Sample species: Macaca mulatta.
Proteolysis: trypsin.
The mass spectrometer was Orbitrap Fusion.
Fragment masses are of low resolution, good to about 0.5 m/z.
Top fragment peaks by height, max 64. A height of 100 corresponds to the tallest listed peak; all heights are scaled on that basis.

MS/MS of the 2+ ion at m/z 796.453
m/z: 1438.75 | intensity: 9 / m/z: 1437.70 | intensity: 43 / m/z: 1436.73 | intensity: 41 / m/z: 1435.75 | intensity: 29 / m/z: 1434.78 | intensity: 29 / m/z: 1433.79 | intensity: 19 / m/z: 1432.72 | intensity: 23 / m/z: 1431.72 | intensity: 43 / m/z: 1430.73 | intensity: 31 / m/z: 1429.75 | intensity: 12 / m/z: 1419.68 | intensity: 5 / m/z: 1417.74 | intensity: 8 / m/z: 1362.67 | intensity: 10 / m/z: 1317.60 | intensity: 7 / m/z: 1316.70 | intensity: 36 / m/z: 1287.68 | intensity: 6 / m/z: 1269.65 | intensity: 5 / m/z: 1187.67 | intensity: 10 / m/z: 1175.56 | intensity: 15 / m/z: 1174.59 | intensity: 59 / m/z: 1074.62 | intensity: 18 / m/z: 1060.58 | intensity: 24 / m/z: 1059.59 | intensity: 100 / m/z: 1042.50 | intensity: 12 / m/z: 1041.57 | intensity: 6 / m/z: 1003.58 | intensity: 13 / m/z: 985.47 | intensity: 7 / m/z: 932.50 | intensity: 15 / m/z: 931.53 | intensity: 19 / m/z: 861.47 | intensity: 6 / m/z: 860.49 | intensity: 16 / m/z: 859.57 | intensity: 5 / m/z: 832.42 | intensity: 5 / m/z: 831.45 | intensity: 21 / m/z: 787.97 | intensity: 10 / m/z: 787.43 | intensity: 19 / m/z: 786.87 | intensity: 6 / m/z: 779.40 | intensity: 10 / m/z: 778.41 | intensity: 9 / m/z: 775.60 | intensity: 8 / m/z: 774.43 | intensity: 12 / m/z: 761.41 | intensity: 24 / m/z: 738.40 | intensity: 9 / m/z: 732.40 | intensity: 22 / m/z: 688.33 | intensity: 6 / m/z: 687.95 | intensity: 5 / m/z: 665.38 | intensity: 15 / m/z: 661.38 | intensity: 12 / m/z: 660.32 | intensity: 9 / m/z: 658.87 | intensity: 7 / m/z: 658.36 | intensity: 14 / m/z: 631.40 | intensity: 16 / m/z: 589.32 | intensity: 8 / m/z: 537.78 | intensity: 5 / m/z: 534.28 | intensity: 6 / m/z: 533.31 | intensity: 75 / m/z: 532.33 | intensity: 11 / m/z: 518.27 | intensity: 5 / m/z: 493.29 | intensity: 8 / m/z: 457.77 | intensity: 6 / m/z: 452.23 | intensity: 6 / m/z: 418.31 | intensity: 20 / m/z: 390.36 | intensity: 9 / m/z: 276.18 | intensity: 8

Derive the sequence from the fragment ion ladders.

The precursor ion (m/z 796.453, charge 2+) has a neutral mass of 1590.891 Da.

y series | from C-terminus | start H2O + H+ (19.018):
y2 276.18: +257.16 = possibly A + W, or C(+57.02) + P, or E + Q, or R + T (order not shown)
y4 518.27: +242.09 = possibly E + L/I, or N + Q (order not shown)
y5 589.32: +71.05 = A
y6 660.32: +71.00 = A
y7 761.41: +101.09 = T
y8 860.49: +99.08 = V
y9 931.53: +71.04 = A
y10 1059.59: +128.06 = Q
y11 1174.59: +115.00 = D
Intact peptide (MH+) less the final y ion: 417.31 = L/I with the terminal +304.21

b series | from N-terminus | start H+ (1.007):
b1 418.31: +417.30 = L/I with the terminal +304.21
b2 533.31: +115.00 = D
b3 661.38: +128.07 = Q
b4 732.40: +71.02 = A
b5 831.45: +99.05 = V
b7 1003.58: +172.13 = possibly A + T, or D + G (order not shown)
b8 1074.62: +71.04 = A
b9 1187.67: +113.05 = L/I
b10 1316.70: +129.03 = E
b11 1417.74: +101.04 = T
Whole peptide (MH+, less water) minus the last b ion: 156.15 = R

For the matched peptide, (tmtpro)-IDQAVTAALETR, the calculated mass is 1590.890 Da. The steps do not tell L from I, so the letters chosen there are not shown by the ladders.

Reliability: high
Assignments: 276.18 y2 | 390.36 a1 | 418.31 b1 | 518.27 y4 | 533.31 b2 | 534.28 b2 M+1 | 589.32 y5 | 660.32 y6 | 661.38 b3 | 732.40 b4 | 761.41 y7 | 787.43 p-H2O^2+ | 831.45 b5 | 832.42 b5 M+1 | 860.49 y8 | 861.47 y8 M+1 | 931.53 y9 | 985.47 b7-H2O | 1003.58 b7 | 1041.57 y10-H2O | 1042.50 y10-NH3 | 1059.59 y10 | 1060.58 y10 M+1 | 1074.62 b8 | 1174.59 y11 | 1175.56 y11 M+1 | 1187.67 b9 | 1316.70 b10 | 1317.60 b10 M+1 | 1417.74 b11